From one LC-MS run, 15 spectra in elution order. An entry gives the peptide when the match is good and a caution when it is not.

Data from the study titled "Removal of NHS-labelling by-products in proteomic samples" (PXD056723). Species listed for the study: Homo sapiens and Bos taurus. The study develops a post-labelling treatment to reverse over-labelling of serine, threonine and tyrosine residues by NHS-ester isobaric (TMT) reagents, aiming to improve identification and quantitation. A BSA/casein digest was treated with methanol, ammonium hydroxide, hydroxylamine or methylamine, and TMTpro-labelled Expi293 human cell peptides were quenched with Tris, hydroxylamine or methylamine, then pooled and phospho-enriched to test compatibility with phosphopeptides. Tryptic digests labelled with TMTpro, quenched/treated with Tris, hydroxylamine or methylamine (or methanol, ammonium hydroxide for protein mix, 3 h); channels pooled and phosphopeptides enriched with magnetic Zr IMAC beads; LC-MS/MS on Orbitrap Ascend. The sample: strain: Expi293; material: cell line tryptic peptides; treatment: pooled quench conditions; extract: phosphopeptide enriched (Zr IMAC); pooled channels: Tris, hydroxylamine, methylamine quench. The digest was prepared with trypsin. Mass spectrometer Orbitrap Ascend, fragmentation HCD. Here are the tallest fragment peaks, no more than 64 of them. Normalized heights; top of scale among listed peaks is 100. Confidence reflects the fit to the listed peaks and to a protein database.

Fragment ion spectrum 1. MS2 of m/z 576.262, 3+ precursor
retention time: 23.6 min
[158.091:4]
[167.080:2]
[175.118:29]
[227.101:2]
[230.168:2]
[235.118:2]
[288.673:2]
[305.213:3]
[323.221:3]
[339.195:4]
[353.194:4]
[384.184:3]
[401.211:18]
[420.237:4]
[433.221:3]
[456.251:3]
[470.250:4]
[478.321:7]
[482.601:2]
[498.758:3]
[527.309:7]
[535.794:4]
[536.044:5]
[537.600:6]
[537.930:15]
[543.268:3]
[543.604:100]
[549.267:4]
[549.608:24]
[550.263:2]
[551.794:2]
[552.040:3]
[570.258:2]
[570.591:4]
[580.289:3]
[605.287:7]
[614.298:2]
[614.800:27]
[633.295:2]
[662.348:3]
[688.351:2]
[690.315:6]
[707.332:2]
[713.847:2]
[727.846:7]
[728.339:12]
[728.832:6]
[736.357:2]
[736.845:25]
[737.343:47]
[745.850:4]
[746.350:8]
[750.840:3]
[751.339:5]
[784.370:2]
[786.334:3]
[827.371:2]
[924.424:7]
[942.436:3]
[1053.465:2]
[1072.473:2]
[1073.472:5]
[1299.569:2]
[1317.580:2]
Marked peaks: 543.604 = p-98(3+), 175.118 = y1, 614.800 = b8-98(2+), 401.211 = y3, 727.846 = b10-98(2+), 924.424 = y8-98, 605.287 = y10-98(2+), 690.315 = y6-98, 158.091 = y1-17, 470.250 = b5(2+), 353.194 = b3(2+), 570.591 = p-17(3+), 420.237 = b1, 384.184 = y3-17, 580.289 = b7(2+), 498.758 = b6(2+), 305.213 = whole tag, 688.351 = b3-17, 288.673 = b2(2+), 827.371 = y7-98, 1053.465 = y9-98, 227.101 = internal-EP, 633.295 = y5-98, 235.118 = internal-PH, 570.258 = p-18(3+)
Candidate peptides:
1. (tmtpro)-DREPHGYS(ph)PER - very high, 99%
Formula: C64[13C]7H109N20[15N]2O26P | Order not fixed by the main ion series: P4-H5, P9-E10

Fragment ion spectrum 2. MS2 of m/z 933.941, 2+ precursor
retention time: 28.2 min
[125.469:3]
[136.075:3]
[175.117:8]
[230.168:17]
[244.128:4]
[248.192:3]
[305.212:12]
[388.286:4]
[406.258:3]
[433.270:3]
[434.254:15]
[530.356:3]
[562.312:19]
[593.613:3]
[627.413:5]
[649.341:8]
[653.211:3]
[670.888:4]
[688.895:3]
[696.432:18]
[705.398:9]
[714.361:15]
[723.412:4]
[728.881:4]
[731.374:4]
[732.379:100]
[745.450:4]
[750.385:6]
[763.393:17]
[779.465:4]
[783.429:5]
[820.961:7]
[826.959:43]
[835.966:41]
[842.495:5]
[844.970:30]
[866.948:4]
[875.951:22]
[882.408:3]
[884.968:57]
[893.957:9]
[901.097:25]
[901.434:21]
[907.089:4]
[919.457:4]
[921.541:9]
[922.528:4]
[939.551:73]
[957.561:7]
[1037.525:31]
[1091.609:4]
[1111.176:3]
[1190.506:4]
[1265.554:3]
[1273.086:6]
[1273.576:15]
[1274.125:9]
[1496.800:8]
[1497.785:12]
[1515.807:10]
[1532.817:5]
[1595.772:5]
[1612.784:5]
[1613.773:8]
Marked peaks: 732.379 = b4-98, 939.551 = y6-98, 1037.525 = y6, 562.312 = b2, 763.393 = b8-98(2+), 434.254 = b1, 305.212 = whole tag, 649.341 = b3, 627.413 = internal-PPK(tmtpro), 842.495 = y5-98, 244.128 = y2, 728.881 = b7(2+), 745.450 = y4-98, 530.356 = internal-PK(tmtpro), 406.258 = a1
Candidate peptides:
1. (tmtpro)-EQST(ph)PPK(tmtpro)S(ph)PQ - very high, 99%
Formula: C62[13C]14H127N15[15N]4O30P2 | Order not fixed by the main ion series: P5-K7, P9-Q10

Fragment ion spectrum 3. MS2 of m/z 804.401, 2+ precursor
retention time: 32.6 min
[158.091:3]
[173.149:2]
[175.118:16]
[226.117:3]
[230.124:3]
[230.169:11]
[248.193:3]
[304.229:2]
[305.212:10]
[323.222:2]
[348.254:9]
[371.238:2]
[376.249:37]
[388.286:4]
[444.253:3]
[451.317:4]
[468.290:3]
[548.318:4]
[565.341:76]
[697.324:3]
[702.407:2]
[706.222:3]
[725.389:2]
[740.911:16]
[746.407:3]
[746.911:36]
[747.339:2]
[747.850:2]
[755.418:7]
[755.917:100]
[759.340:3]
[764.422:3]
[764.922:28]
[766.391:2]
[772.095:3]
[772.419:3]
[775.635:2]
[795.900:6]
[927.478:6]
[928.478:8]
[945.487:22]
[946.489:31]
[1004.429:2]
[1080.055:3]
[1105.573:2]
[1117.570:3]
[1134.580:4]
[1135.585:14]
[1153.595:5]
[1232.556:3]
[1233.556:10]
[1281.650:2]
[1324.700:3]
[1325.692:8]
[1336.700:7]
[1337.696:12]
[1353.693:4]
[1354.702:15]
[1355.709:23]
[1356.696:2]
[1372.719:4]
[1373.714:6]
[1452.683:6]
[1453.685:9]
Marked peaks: 565.341 = y5, 376.249 = b1, 945.487 = b7-98, 175.118 = y1, 305.212 = whole tag, 348.254 = a1, 755.418 = p-98(2+), 548.318 = y5-17, 1134.580 = y11-98, 158.091 = y1-17, 468.290 = y4, 1232.556 = y11, 702.407 = b4, 371.238 = y3
Candidate peptides:
1. (tmtpro)-APQTSSS(ph)PPPVR - moderate, 65%
2. (tmtpro)-APQTS(ph)SSPPPVR - very low, 20%
3. (tmtpro)-APQTSS(ph)SPPPVR - very low, 15%
Positional isomers that this scan does not fully resolve.

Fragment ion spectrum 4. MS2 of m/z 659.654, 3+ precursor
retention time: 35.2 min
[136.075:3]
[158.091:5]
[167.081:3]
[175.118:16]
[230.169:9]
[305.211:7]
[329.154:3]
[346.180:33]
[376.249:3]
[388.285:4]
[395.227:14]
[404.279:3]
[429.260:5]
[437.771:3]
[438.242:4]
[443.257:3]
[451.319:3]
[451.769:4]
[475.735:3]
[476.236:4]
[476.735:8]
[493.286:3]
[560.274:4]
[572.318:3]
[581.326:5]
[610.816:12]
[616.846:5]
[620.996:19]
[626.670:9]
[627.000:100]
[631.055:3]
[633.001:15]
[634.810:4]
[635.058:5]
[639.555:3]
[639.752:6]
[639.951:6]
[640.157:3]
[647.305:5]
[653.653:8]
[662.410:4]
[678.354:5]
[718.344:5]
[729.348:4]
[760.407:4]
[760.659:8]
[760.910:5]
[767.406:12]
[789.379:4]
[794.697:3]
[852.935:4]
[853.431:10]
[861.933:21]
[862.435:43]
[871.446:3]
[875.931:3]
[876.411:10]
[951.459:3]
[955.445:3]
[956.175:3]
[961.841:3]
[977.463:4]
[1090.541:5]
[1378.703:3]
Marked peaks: 627.000 = p-98(3+), 346.180 = y3, 175.118 = y1, 395.227 = b5-98(2+), 767.406 = b13-98(2+), 876.411 = y9, 653.653 = p-18(3+), 305.211 = whole tag, 158.091 = y1-17, 718.344 = y7, 581.326 = b9-98(2+), 616.846 = b10-98(2+), 1090.541 = y11, 647.305 = y6, 560.274 = y5, 789.379 = y8, 852.935 = b15-98(2+), 977.463 = y10, 451.769 = b6-98(2+), 329.154 = y3-17
Candidate peptides:
1. (tmtpro)-SRTAS(ph)LTSAASVDGNR - low, 60%
2. (tmtpro)-S(ph)RTASLTSAASVDGNR - very low, 30%
3. (tmtpro)-SRT(ph)ASLTSAASVDGNR - very low, 5%
Positional isomers that this scan does not fully resolve.

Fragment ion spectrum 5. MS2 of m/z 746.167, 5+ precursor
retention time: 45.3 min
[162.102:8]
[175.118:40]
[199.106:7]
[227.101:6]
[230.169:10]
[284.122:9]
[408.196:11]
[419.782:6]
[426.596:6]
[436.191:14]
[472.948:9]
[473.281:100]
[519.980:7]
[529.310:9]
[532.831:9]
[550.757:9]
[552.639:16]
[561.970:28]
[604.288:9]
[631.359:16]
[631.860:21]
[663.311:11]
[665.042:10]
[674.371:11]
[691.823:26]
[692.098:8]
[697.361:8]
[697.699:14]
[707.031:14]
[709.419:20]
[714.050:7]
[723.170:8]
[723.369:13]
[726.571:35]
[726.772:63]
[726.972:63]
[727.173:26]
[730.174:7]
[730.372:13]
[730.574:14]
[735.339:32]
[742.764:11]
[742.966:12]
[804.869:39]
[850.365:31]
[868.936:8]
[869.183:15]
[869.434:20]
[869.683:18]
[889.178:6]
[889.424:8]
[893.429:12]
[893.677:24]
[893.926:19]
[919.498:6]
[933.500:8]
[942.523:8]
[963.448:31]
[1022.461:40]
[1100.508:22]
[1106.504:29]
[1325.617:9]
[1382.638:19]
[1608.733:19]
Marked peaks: 726.972 = p-98(5+) M+2, 726.772 = p-98(5+) M+1, 175.118 = y1, 1022.461 = y20(2+), 804.869 = y15(2+), 726.571 = p-98(5+), 735.339 = y6, 850.365 = y7, 963.448 = y8, 1106.504 = y22(2+), 561.970 = b10(3+), 727.173 = p-98(5+) M+3, 691.823 = y13(2+), 1100.508 = y9, 709.419 = b8-98(2+), 1608.733 = y15, 1382.638 = y13, 707.031 = b15(3+), 436.191 = internal-PGSGH, 742.966 = p-17(5+) M+1, 663.311 = y12(2+), 742.764 = p-17(5+), 1325.617 = y12, 284.122 = internal-PEG, 532.831 = b4(2+), 550.757 = y9(2+), 942.523 = b14-98(2+), 199.106 = internal-TP, 419.782 = b2(2+), 426.596 = b6(3+), 227.101 = internal-PE
Candidate peptides:
1. (tmtpro)-K(tmtpro)TPEGRAS(ph)PAPGSGHPEGPGAHLDMNSLDR - very high, 98%
Formula: C142[13C]14H251N44[15N]4O53PS | Order not fixed by the main ion series: K1-T2, P3-E4, G5-R6, A7-S8, P9-A10, P11-H15, P16-E17, P19-A21, M25-D29

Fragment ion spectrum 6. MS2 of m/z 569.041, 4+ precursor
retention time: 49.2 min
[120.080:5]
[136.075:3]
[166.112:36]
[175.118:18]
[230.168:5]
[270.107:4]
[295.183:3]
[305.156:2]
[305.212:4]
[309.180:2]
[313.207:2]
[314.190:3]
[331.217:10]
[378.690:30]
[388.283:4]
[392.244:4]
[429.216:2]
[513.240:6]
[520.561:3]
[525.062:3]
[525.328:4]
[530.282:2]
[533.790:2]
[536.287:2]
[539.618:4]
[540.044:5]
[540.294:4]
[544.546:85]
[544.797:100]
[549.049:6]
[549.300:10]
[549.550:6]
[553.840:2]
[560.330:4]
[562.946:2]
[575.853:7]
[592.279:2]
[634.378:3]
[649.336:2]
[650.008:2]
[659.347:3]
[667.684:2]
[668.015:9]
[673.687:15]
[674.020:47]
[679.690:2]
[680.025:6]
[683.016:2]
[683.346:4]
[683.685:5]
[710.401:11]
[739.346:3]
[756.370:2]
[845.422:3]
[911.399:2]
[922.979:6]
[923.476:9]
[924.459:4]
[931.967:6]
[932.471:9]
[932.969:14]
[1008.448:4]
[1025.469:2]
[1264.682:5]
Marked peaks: 544.797 = p-98(4+) M+1, 544.546 = p-98(4+), 166.112 = y2(2+), 378.690 = y5(2+), 175.118 = y1, 710.401 = b9-98(2+), 331.217 = y2, 923.476 = b12-98(2+) M+1, 575.853 = b6-98(2+), 922.979 = b12-98(2+), 513.240 = y8(2+), 120.080 = F immonium, 305.212 = whole tag, 1008.448 = y8-17, 392.244 = b1, 525.328 = b5-98(2+), 270.107 = internal-PGD, 560.330 = b3-98, 314.190 = y2-17, 136.075 = Y immonium, 739.346 = y5-17, 756.370 = y5, 592.279 = y4-17, 305.156 = y4(2+), 429.216 = y3-17, 911.399 = y7-17, 313.207 = y2-18, 1025.469 = y8
Candidate peptides:
1. (tmtpro)-SVS(ph)GK(tmtpro)TPGDFYDRR - high, 90%
2. (tmtpro)-S(ph)VSGK(tmtpro)TPGDFYDRR - very low, 5%
Positional isomers that this scan does not fully resolve.
Formula: C84[13C]14H156N23[15N]4O32P | Order not fixed by the main ion series: V2-T6, P7-D9, Y11-D12

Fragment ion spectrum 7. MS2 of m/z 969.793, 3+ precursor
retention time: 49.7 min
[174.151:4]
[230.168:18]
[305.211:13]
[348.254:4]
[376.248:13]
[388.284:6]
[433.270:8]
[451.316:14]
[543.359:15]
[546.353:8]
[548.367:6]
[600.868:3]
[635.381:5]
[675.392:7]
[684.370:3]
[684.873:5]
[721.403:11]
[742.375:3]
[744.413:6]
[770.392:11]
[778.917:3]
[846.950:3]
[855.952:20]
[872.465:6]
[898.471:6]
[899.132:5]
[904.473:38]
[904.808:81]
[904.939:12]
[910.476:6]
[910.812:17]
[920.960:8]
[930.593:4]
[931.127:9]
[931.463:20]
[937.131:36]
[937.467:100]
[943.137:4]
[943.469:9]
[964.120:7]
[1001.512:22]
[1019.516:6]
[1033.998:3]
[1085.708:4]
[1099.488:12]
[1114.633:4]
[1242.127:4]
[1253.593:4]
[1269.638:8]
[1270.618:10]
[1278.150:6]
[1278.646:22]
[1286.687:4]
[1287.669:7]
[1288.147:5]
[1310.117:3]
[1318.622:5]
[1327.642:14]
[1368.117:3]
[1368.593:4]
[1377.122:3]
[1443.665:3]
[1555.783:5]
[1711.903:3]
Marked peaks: 937.467 = p-98(3+) M+1, 937.131 = p-98(3+), 1001.512 = b8-98, 855.952 = y11-98(2+), 543.359 = y4(2+), 1327.642 = b12-98, 451.316 = y1, 305.211 = whole tag, 376.248 = b1, 1099.488 = b8, 904.939 = y11(2+), 770.392 = y8(2+), 721.403 = y8-98(2+), 1270.618 = b11-98, 546.353 = b3, 433.270 = b2, 675.392 = b4, 964.120 = p-17(3+), 744.413 = b5-98, 872.465 = b7-98, 635.381 = y6-98(2+), 684.873 = y6(2+) M+1, 1368.593 = b11, 348.254 = a1, 1085.708 = y4, 600.868 = y5(2+), 684.370 = y6(2+), 778.917 = y9-98(2+)
Candidate peptides:
1. (tmtpro)-AGLES(ph)GAEPGDGDS(ph)DTTK(tmtpro)K(tmtpro) - very high, 99%
Formula: C97[13C]21H196N24[15N]6O49P2 | Order not fixed by the main ion series: S5-E8, P9-D11, G12-D13, T16-K18

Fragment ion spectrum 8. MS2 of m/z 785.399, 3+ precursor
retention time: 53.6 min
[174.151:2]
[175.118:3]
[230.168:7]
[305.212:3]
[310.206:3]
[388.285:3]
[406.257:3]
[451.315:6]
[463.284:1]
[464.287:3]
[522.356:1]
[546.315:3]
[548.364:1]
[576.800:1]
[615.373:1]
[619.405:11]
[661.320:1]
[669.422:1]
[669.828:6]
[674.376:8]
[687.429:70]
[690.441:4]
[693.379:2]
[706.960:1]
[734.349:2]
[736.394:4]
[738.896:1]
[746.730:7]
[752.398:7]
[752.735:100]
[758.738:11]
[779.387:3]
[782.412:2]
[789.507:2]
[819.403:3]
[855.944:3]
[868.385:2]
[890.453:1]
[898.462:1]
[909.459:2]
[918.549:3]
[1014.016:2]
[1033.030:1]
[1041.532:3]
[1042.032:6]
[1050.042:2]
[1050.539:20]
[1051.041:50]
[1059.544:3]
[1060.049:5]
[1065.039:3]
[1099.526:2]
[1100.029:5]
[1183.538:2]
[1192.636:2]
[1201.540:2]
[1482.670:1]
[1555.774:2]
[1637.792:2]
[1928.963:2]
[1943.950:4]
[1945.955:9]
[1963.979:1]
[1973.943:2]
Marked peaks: 752.735 = p-98(3+), 619.405 = y3, 674.376 = y10(2+), 669.828 = b10-98(2+), 451.315 = y1, 690.441 = y4, 779.387 = p-18(3+), 819.403 = b13-98(2+), 546.315 = b3-98, 305.212 = whole tag, 855.944 = y13(2+), 310.206 = y3(2+), 406.257 = b1, 918.549 = y6, 909.459 = b6-98, 734.349 = b11-98(2+), 789.507 = y5, 782.412 = y12(2+), 868.385 = b13(2+), 693.379 = b4-98, 1637.792 = b13-98, 576.800 = b8-98(2+), 890.453 = y14-98(2+), 738.896 = y11(2+), 522.356 = y2
Candidate peptides:
1. (tmtpro)-TAS(ph)FSESRADEVAPAK(tmtpro) - very high, 98%
Formula: C86[13C]14H163N22[15N]4O36P | Order not fixed by the main ion series: A2-S3, S7-D10

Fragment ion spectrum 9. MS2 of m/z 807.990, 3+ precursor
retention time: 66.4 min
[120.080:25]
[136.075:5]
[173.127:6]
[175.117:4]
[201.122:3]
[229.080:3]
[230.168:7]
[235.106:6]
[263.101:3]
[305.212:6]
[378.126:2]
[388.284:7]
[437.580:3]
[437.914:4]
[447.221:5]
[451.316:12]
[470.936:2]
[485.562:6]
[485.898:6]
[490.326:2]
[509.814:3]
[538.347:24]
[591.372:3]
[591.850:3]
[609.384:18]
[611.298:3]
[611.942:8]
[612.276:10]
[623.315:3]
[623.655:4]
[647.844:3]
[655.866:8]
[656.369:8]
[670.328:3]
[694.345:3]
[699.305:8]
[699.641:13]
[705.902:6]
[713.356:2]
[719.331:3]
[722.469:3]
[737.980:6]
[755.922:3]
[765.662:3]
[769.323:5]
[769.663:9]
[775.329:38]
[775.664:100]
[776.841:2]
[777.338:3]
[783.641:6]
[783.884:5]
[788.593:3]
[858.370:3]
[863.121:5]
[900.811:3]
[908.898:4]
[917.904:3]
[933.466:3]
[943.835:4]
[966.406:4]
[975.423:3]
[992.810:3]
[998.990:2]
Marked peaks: 775.664 = p-98(3+) M+1, 775.329 = p-98(3+), 120.080 = F immonium, 136.075 = Y immonium, 175.117 = y1, 966.406 = y17(2+), 719.331 = y13(2+), 229.080 = b2, 777.338 = y14(2+) M+1, 670.328 = y13-98(2+), 776.841 = y14(2+)
Candidate peptides:
1. (ac)-ADFDTYDDRAYSSFGGGRGS(ph)R - very low, 35%
2. (ac)-ADFDTYDDRAYSS(ph)FGGGRGSR - very low, 25%
3. (ac)-ADFDTYDDRAYS(ph)SFGGGRGSR - very low, 20%
4. (ac)-ADFDTYDDRAY(ph)SSFGGGRGSR - very low, 5%
Positional isomers that this scan does not fully resolve.

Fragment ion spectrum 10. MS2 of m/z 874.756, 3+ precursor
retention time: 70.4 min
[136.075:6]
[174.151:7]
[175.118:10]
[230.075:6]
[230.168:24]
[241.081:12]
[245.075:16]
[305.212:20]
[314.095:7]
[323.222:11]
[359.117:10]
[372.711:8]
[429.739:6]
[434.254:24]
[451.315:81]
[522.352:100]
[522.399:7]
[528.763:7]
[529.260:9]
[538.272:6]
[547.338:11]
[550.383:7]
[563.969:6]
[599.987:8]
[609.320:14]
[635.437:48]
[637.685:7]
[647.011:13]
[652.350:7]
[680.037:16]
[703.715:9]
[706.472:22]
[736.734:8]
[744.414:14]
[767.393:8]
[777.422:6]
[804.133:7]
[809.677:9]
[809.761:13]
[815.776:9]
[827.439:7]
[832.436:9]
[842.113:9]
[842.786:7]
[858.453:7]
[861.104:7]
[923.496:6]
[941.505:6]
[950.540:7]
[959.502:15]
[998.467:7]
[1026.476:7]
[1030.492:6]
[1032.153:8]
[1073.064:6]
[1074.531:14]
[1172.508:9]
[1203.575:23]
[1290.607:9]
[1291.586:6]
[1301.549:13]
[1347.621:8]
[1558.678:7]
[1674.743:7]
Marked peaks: 522.352 = y2, 451.315 = y1, 635.437 = y3, 434.254 = b1, 1203.575 = b8-98, 706.472 = y4, 305.212 = whole tag, 245.075 = internal-DE, 959.502 = b6-98, 1074.531 = b7-98, 744.414 = b4-98, 1301.549 = b8, 547.338 = b2, 359.117 = internal-NDE, 1172.508 = b7, 1290.607 = b9-98, 1347.621 = b10-98, 950.540 = y6, 858.453 = b5-98, 1558.678 = b11, 230.075 = internal-ND
Candidate peptides:
1. (tmtpro)-ELS(ph)QNTDESGLNDEAIAK(tmtpro) - very high, 99%
Formula: C94[13C]14H179N24[15N]4O44P | Order not fixed by the main ion series: S3-D7, S9-L11, D13-E14

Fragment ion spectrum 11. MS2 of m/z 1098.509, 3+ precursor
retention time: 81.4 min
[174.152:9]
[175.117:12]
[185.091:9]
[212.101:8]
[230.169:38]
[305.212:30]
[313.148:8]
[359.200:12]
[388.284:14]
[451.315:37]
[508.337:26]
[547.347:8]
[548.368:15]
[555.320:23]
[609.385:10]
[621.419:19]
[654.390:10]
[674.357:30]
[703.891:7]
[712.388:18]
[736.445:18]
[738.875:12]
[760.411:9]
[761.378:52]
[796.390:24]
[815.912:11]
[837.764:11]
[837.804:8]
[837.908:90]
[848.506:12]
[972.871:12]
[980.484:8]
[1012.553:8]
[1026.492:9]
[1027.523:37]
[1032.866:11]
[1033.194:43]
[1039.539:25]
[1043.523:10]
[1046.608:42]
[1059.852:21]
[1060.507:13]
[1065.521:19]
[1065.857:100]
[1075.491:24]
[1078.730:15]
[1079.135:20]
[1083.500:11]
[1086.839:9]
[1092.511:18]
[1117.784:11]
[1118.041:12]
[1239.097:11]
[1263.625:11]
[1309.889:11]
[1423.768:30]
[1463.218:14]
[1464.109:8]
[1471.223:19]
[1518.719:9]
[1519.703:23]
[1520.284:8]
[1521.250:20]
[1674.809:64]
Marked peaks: 1065.857 = p-98(3+), 837.908 = b12-98(2+), 1674.809 = b12-98, 761.378 = y11(2+), 1046.608 = y7, 451.315 = y1, 674.357 = b9(2+), 1423.768 = y11-98, 305.212 = whole tag, 508.337 = y2, 796.390 = b11(2+), 621.419 = y3, 1092.511 = p-18(3+), 712.388 = y11-98(2+), 736.445 = y4, 738.875 = b10(2+), 212.101 = internal-PN
Candidate peptides:
1. (tmtpro)-LLNSTNREDEDT(ph)PPNS(ph)PNVDLGK(tmtpro) - high, 90%
Formula: C120[13C]14H221N33[15N]4O54P2 | Order not fixed by the main ion series: L1-D9, P13-S16, P17-V19

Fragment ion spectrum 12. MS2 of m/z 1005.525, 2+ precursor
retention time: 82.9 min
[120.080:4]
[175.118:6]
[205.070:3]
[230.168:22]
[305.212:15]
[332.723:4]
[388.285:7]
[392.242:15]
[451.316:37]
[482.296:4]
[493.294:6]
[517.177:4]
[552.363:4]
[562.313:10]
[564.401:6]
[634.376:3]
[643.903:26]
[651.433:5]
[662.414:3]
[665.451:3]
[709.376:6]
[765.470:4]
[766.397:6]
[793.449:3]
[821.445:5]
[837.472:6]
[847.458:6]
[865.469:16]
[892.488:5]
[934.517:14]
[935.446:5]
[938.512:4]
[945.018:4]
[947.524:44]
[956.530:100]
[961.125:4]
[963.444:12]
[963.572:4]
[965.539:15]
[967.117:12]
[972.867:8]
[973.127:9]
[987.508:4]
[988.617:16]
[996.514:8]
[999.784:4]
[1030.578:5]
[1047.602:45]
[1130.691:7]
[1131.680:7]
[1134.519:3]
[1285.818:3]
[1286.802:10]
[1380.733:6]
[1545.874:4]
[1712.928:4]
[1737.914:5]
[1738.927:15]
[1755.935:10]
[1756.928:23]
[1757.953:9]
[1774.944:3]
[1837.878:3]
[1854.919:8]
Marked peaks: 956.530 = p-98(2+), 1047.602 = y7, 451.316 = y1, 865.469 = b6-98, 392.242 = b1, 305.212 = whole tag, 963.444 = b6, 562.313 = b3-98, 996.514 = p-18(2+), 493.294 = b2, 564.401 = y2, 766.397 = b5-98, 709.376 = b4-98, 1030.578 = y7-17, 935.446 = a6, 651.433 = y3, 120.080 = F immonium, 765.470 = y4
Candidate peptides:
1. (tmtpro)-STS(ph)FGVPNANSIK(tmtpro) - very high, 98%
Formula: C73[13C]14H143N18[15N]4O29P | Order not fixed by the main ion series: S3-V6, P7-A9

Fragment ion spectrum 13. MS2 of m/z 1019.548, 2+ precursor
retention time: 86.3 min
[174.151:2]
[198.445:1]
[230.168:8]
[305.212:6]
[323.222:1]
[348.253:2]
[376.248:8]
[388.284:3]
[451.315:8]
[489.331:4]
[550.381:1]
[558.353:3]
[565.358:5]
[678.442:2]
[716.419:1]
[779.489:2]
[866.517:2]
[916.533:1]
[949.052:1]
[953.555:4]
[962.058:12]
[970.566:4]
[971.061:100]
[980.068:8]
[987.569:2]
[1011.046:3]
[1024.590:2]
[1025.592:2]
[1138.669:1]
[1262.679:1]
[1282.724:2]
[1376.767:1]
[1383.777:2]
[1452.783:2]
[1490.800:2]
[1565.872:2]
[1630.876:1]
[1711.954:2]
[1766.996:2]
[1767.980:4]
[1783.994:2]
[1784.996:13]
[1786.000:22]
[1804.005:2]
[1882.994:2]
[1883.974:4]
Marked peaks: 451.315 = y1, 376.248 = b1, 305.212 = whole tag, 565.358 = y2, 970.566 = p-98(2+), 953.555 = y6, 489.331 = b2, 558.353 = b3-98, 348.253 = a1, 987.569 = b8-98, 678.442 = y3, 1025.592 = y7 M+1, 866.517 = y5, 1024.590 = y7, 779.489 = y4, 916.533 = b7-98, 1262.679 = b11-98, 716.419 = b5-98
Candidate peptides:
1. (tmtpro)-AIS(ph)TGSLASSTLNK(tmtpro) - moderate, 80%
2. (tmtpro)-AIST(ph)GSLASSTLNK(tmtpro) - very low, 10%
3. (tmtpro)-AISTGS(ph)LASSTLNK(tmtpro) - very low, 10%
Positional isomers that this scan does not fully resolve.

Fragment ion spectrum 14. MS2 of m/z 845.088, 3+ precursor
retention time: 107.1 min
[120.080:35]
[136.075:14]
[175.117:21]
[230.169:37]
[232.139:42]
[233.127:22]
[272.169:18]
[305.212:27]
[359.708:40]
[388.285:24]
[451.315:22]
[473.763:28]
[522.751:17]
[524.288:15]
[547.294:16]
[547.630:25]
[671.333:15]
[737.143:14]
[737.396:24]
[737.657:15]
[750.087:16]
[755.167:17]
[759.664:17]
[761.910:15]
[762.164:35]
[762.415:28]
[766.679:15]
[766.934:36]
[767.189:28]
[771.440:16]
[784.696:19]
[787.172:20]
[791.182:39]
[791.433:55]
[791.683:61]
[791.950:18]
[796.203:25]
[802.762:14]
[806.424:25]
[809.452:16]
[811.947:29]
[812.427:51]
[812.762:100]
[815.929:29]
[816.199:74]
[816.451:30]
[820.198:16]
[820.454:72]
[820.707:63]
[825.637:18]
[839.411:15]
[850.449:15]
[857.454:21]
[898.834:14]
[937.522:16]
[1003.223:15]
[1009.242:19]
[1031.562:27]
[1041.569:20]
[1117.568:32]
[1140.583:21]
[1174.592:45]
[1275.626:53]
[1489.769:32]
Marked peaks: 812.762 = p-98(3+) M+1, 1275.626 = y11, 812.427 = p-98(3+), 1174.592 = y10, 359.708 = b4-98(2+), 1117.568 = y9, 1489.769 = y13, 473.763 = b6-98(2+), 305.212 = whole tag, 857.454 = y7, 175.117 = y1, 272.169 = y2, 522.751 = b6(2+), 671.333 = b9-18(2+), 839.411 = p-17(3+), 524.288 = b7-98(2+), 136.075 = Y immonium
Candidate peptides:
1. (tmtpro)-RTSS(ph)LDTITGPYLTGQWPR - moderate, 75%
2. (tmtpro)-RTS(ph)SLDTITGPYLTGQWPR - very low, 20%
Positional isomers that this scan does not fully resolve.

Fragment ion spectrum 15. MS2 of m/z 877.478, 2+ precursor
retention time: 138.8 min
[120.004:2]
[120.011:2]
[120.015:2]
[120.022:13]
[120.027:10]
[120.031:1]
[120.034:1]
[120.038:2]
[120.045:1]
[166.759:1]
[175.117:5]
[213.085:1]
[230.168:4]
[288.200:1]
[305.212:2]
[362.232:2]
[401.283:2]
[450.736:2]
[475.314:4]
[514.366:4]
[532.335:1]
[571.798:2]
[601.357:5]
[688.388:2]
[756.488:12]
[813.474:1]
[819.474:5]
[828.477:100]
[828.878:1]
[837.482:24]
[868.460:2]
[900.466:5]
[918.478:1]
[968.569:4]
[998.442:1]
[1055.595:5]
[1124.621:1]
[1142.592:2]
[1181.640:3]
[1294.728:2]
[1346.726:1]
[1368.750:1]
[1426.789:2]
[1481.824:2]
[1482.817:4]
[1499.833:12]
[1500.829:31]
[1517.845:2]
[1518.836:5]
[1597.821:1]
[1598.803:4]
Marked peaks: 828.477 = p-98(2+), 756.488 = y6, 900.466 = b7-98, 1055.595 = y9, 601.357 = b4-98, 175.117 = y1, 968.569 = y8, 514.366 = y4, 475.314 = b2, 1181.640 = y11-98, 1142.592 = b9-98, 362.232 = b1, 688.388 = b5-98, 868.460 = p-18(2+), 305.212 = whole tag, 401.283 = y3, 1294.728 = y12-98, 532.335 = b3, 998.442 = b7, 213.085 = internal-PD, 1124.621 = y10-98, 288.200 = y2, 1368.750 = b11-98
Candidate peptides:
1. (tmtpro)-GLGS(ph)SPDLELLLR - high, 85%
Formula: C68[13C]7H130N17[15N]2O26P | Order not fixed by the main ion series: P6-D7, L8-E9